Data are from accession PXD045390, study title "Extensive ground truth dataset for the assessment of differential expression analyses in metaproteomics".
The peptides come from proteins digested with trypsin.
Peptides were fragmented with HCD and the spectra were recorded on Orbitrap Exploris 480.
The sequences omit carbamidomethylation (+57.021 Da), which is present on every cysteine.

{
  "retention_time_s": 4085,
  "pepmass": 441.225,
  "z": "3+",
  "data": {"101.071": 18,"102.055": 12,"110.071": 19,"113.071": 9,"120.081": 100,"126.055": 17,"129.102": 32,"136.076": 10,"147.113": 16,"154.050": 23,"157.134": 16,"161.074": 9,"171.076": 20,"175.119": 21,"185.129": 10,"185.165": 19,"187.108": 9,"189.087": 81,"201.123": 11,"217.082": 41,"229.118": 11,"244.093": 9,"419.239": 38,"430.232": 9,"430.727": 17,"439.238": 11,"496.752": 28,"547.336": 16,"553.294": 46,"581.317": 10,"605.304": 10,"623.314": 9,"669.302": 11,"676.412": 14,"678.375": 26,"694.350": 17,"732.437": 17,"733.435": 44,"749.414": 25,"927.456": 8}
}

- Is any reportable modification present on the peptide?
  Modifications to report: none.

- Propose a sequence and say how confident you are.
  SELDQAMKPFR
Estimated confidence: secure, 99%
Other possibilities: n/a

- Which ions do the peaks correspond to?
  y1 175.119
y3 419.239
y4 547.336
y5 678.375
y6 749.414
y7(2+) 439.238
y8(2+) 496.752
y9(2+) 553.294
b2 217.082
y7-NH3(2+) 430.727
a2 189.087
int. LD-CO 201.123
int. LD 229.118
int. DQ 244.093
Imm-Q 101.071
Imm-E 102.055
Imm-F 120.081